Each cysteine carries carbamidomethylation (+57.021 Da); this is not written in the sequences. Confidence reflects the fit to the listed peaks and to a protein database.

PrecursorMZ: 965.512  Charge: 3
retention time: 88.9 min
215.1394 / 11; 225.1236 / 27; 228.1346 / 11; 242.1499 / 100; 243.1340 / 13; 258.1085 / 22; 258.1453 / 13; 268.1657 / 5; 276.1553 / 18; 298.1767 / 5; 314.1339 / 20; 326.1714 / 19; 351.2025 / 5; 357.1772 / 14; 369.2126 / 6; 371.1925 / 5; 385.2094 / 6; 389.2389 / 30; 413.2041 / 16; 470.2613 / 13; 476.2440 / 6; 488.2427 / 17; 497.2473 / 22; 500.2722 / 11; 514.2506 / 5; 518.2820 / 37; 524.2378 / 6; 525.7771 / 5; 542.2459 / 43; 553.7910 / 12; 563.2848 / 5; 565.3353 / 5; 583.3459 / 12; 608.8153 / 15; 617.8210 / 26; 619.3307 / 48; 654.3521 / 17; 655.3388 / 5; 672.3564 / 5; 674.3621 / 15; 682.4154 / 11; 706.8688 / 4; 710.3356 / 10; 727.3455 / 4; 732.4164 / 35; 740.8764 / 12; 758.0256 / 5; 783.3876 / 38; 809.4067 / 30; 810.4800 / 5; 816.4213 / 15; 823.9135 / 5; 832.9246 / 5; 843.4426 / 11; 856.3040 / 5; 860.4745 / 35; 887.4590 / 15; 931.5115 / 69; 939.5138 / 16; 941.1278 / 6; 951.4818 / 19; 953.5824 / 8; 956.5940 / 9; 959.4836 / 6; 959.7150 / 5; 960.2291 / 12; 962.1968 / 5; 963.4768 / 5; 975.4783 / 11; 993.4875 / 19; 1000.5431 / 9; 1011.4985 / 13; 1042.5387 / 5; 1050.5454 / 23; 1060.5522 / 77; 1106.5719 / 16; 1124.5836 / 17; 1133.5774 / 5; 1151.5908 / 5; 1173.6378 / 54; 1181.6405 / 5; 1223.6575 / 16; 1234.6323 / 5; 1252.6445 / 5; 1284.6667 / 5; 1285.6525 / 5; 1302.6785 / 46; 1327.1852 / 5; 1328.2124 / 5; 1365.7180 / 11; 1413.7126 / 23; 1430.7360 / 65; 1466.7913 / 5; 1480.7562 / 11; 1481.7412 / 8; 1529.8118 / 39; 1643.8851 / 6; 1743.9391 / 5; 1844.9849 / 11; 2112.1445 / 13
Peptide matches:
1. IQPTDVEPAVTTLVQELEAQLTELEK: firm
Modified residues: none
Formula: C127H212N30O46
Backbone bonds with an ion: 19 of 25
Protein match: oligopeptidase A (prlC, P74571)
Position in protein: 41-66
Protein's organism: Synechocystis sp.
Observed mass: 2893.514 Da
Explained peaks: 215.14: int. TL, 225.12: b2-NH3, 228.13: int. VQ, 242.15: b2, 243.13: int. EL, 258.11: int. QE, 258.15: y2-H2O, 268.17: int. PAV, 276.16: y2, 314.13: int. PTD, 326.17: int. VEP, 357.18: int. VQE, 369.21: int. PAVT, 371.19: int. QEL, 389.24: y3, 413.20: int. PTDV, 470.26: int. LVQE, 500.27: y4-H2O, 518.28: y4, 542.25: int. PTDVE, 583.35: int. PAVTTL, 619.33: y5, 654.35: b6, 706.87: y12-H2O++, 732.42: y6, 783.39: b7, 843.44: y7-NH3, 860.47: y7, 931.51: y8, 951.48: b9, 1042.54: y9-H2O, 1050.55: b10, 1060.55: y9, 1133.58: b11-H2O, 1151.59: b11, 1173.64: y10, 1234.63: b12-H2O, 1252.64: b12, 1284.67: y11-H2O, 1285.65: y11-NH3, 1302.68: y11, 1327.19: y24++, 1365.72: b13, 1413.71: y12-NH3, 1430.74: y12, 1529.81: y13, 1743.94: y15, 1844.98: y16, 2112.14: y19

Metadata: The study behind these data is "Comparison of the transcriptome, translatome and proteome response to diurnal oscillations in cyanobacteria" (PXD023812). Sample from Synechocystis sp. PCC 6803 substr. GT-I. Conditions of this sample: strain: PCC 6803 substrain GT-I; material: cells; medium: BG-11; setting: turbidostat photobioreactor, artificial day-night light regime, 7% CO2. The peptides result from digestion with trypsin. Data were collected with HCD fragmentation on Q Exactive HF.